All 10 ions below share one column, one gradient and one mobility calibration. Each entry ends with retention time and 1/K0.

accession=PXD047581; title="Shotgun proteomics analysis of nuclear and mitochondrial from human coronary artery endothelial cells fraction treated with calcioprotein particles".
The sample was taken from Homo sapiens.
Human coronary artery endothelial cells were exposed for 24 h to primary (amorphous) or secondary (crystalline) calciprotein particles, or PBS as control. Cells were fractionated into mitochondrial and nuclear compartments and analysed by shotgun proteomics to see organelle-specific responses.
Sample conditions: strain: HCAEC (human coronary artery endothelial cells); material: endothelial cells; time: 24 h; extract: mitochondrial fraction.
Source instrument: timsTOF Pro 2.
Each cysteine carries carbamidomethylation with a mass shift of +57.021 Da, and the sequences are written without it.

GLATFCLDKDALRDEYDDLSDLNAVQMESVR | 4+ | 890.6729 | 47.0 min | 0.933
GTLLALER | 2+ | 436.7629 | 23.7 min | 0.798
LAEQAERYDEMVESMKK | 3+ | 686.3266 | 23.0 min | 0.928
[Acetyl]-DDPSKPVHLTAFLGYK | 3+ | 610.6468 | 35.4 min | 0.839
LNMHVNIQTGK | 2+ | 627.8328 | 16.5 min | 0.922
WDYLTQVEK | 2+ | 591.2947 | 27.5 min | 0.907
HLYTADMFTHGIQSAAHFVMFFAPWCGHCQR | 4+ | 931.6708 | 51.6 min | 1.108
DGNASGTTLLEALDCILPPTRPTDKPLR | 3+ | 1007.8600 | 49.8 min | 1.104
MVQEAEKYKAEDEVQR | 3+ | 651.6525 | 10.9 min | 0.892
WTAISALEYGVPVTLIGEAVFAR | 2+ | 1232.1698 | 54.1 min | 1.304